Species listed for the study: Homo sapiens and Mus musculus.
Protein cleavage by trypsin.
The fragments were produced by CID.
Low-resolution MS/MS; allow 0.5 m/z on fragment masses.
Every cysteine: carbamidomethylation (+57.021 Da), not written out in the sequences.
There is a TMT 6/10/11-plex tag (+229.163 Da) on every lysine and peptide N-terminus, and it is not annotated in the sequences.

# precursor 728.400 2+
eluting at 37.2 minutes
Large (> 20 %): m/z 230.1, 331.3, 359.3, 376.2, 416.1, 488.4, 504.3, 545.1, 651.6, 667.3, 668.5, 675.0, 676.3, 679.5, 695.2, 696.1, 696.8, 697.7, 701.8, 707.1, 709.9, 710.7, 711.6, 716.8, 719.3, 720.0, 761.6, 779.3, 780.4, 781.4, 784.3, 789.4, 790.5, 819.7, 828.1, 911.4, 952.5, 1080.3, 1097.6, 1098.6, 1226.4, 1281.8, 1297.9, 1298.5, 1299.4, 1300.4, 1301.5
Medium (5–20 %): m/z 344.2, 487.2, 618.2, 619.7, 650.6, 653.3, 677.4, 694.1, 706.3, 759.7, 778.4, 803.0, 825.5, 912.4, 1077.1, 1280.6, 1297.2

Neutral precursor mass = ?
The calculation (m/z − 1.00728) × 2 returns 1454.785 Da.

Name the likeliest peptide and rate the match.
EGEMIYQK
Match confidence: 0.99

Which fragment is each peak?
- 331.3: a1
- 359.3: b1
- 376.2: y1
- 416.1: b2
- 487.2: y2-NH3
- 504.3: y2
- 545.1: b3
- 667.3: y3
- 668.5: y3 M+1
- 676.3: b4
- 677.4: b4 M+1
- 719.3: precursor-H2O++
- 780.4: y4
- 789.4: b5
- 790.5: b5 M+1
- 911.4: y5
- 912.4: y5 M+1
- 952.5: b6
- 1080.3: b7
- 1097.6: y7
- 1098.6: y7 M+1

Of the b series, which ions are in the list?
b1, b2, b3, b4, b5, b6 and b7.

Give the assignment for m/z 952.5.
m/z 952.5, ion b6, the first 6 residues (EGEMIY), charge 1+.

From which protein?
Docking protein 6 (DOK6, Q6PKX4, Homo sapiens), residues 215 to 222 (other genes whose proteins hold it: 1).

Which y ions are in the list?
y1, y2, y3, y4, y5 and y7.